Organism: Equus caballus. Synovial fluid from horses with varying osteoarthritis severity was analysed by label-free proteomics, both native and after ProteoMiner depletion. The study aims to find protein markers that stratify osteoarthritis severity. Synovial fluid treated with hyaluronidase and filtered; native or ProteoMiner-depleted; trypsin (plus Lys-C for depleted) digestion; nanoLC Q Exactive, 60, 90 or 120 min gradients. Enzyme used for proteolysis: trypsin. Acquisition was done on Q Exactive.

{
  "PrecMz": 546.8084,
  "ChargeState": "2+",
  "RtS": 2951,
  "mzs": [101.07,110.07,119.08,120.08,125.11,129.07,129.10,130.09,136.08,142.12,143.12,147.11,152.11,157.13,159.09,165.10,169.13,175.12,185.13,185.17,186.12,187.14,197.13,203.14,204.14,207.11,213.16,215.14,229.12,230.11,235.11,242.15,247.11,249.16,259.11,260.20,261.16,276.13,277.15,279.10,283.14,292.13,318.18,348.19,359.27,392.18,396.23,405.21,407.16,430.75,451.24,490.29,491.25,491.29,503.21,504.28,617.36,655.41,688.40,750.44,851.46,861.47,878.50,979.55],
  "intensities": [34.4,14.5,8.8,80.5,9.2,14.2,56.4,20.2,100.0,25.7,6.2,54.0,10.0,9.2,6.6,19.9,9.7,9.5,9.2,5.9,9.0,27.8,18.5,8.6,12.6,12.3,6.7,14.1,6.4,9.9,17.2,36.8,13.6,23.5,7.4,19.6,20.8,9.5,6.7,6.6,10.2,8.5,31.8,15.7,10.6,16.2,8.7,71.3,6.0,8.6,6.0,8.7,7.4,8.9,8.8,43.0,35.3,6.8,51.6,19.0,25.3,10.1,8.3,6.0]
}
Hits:
  GALYALVSGGGK: firm
Modifications: none
Elemental formula: C49H81N13O15
Calculated monoisotopic mass: 1091.5975 Da
Error: +4.3 ppm
Share of listed intensity explained: 60%
Backbone bonds with an ion: 10 of 11
Protein match: Granzyme K (GZMK, F6UJH8)
Residues: 222-233
Order taken from the database: G1-A2
Identified fragments: 136.08 -> immonium Y, 405.21 -> b4, 129.10 -> y1-H2O, 147.11 -> y1, 688.40 -> b7, 504.28 -> y6, 242.15 -> b3, 617.36 -> y7, 101.07 -> a2, 318.18 -> y4, 851.46 -> y9, 249.16 -> LY-CO internal, 261.16 -> y3, 130.09 -> y1-NH3, 235.11 -> YA internal, 348.19 -> ALY internal, 129.07 -> b2, 204.14 -> y2, 207.11 -> YA-CO internal, 157.13 -> AL-CO internal, 185.13 -> AL internal, 186.12 -> y2-H2O, 259.11 -> SGGG internal, 213.16 -> LV internal, 277.15 -> LY internal, 185.17 -> LV-CO internal
Further peaks fit a co-eluting peptide: LTQYDLVIK/2 at m/z 546.82, with 215.14 -> b2, 260.20 -> y2, 359.27 -> y3, 750.44 -> y6, 878.50 -> y7, 979.55 -> y8